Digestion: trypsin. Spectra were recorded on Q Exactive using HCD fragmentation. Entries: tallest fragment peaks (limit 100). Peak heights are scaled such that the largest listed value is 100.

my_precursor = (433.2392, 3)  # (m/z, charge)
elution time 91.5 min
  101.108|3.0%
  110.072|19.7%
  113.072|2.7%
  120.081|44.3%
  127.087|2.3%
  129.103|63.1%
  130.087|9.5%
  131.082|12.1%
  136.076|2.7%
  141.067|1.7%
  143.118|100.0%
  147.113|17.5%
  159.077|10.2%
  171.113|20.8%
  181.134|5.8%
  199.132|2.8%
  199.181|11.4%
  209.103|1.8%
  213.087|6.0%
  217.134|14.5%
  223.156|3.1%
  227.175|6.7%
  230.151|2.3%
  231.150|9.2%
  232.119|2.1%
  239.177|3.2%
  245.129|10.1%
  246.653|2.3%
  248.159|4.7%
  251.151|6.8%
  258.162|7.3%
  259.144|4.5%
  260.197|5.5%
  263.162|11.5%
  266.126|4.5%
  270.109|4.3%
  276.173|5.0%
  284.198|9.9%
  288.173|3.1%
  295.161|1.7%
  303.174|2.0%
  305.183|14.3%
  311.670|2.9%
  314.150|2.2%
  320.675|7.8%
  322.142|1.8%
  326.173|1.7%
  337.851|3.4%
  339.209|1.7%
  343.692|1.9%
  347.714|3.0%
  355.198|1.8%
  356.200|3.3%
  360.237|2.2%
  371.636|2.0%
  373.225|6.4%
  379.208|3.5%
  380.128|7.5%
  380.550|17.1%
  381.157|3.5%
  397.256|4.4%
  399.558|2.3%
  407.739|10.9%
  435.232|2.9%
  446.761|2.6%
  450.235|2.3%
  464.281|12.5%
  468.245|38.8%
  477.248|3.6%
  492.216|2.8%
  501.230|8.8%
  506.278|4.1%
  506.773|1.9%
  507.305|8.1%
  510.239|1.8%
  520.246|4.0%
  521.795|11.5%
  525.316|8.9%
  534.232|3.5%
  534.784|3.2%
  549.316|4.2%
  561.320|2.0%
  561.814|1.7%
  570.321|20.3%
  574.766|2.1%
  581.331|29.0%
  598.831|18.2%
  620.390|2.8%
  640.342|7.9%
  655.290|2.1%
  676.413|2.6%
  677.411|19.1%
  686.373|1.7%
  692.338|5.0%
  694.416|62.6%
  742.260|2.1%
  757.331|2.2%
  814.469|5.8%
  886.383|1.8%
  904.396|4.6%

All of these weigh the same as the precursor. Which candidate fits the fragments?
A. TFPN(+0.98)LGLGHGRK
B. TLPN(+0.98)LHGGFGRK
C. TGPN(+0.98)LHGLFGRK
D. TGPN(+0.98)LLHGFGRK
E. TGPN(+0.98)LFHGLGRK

Candidate C, TGPN(+0.98)LHGLFGRK.

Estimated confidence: 99%
Annotated peaks:
  147.113 y1
  360.237 y3
  507.305 y4
  620.390 y5
  677.411 y6
  339.209 y6++
  814.469 y7
  407.739 y7++
  464.281 y8++
  521.795 y9++
  570.321 y10++
  380.550 y10+++
  598.831 y11++
  399.558 y11+++
  159.077 b2
  129.103 y1-H2O
  130.087 y1-NH3
  141.067 b2-H2O
  131.082 a2
  270.109 internal GPN(+0.98)
  326.173 internal PN(+0.98)L
  101.108 immonium K
  110.072 immonium H
  120.081 immonium F